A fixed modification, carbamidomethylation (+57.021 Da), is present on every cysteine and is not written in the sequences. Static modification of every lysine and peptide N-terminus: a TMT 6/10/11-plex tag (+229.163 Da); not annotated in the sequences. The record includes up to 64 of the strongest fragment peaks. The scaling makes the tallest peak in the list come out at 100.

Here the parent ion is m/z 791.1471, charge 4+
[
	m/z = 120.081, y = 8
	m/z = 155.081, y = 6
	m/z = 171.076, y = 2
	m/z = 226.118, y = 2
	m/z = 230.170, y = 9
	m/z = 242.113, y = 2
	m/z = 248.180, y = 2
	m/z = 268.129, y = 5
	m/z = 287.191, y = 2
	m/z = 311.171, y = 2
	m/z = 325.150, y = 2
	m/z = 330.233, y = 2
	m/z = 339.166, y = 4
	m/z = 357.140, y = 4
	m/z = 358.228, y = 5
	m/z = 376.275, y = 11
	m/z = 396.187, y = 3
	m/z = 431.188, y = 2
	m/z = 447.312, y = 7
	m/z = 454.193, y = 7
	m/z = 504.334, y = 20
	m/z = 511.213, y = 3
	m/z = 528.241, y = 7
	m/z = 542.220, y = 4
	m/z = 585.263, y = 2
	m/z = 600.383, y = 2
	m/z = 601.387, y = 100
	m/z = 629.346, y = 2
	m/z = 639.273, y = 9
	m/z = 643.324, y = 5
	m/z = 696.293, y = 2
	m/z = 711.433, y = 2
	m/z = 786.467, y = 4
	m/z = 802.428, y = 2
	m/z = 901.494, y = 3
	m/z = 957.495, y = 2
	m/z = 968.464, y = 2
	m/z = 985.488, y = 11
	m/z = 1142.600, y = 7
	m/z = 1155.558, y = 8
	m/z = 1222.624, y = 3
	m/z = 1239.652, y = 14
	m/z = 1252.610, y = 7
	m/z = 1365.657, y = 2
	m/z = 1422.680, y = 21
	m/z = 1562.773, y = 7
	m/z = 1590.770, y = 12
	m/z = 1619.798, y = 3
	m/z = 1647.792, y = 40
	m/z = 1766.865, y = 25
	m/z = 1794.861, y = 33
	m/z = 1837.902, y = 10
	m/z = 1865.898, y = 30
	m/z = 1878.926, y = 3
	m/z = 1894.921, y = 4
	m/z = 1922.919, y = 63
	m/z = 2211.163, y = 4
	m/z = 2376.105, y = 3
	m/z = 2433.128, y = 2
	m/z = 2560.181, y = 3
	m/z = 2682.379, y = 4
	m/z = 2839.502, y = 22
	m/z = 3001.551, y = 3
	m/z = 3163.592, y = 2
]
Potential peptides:
* GAP[Oxidation]GDRGEP[Oxidation]GPP[Oxidation]GPAGFAGPP[Oxidation]GADGQPGAK | likely
Neutral mass: 3160.559 Da
Ion assignments:
| m/z | ion |
|---|---|
| 376.28 | y1 |
| 447.31 | y2 |
| 504.33 | y3 |
| 601.39 | y4 |
| 786.47 | y6 |
| 901.49 | y7 |
| 1142.60 | y10 |
| 1239.65 | y11 |
| 287.19 | b1 |
| 358.23 | b2 |
| 643.32 | b5 |
| 985.49 | b8 |
| 1155.56 | b10 |
| 1252.61 | b11 |
| 1365.66 | b12 |
| 1422.68 | b13 |
| 1590.77 | b15 |
| 1647.79 | b16 |
| 1794.86 | b17 |
| 1865.90 | b18 |
| 1922.92 | b19 |
| 2376.11 | b24 |
| 2433.13 | b25 |
| 1222.62 | y11-NH3 |
| 968.46 | b8-NH3 |
| 330.23 | a2 |
| 957.50 | a8 |
| 1562.77 | a15 |
| 1619.80 | a16 |
| 1766.87 | a17 |
| 1837.90 | a18 |
| 1894.92 | a19 |
| 155.08 | int(GP) |
| 171.08 | int(P[Oxidation]G) |
| 226.12 | int(QP) |
| 242.11 | int(AP[Oxidation]G) |
| 268.13 | int(P[Oxidation]GP) |
| 325.15 | int(GPP[Oxidation]G) |
| 339.17 | int(P[Oxidation]GPA) |
| 357.14 | int(AP[Oxidation]GD) |
| 396.19 | int(P[Oxidation]GPAG) |
| 454.19 | int(PP[Oxidation]GAD) |
| 511.21 | int(PP[Oxidation]GADG) |
| 542.22 | int(P[Oxidation]GADGQ) |
| 120.08 | immonium F |
| 230.17 | tag ion |

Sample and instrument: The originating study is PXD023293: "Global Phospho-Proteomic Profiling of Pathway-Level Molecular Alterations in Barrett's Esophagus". organism=Homo sapiens. Experimental condition: material: esophageal biopsy; multiplexed: Barrett's esophagus, paired adjacent normal and non-Barrett's control biopsies. The digesting enzyme was trypsin. The measurements were made on Q Exactive HF-X. Fragment peaks have been charge-reduced to 1+ wherever their charge could be determined.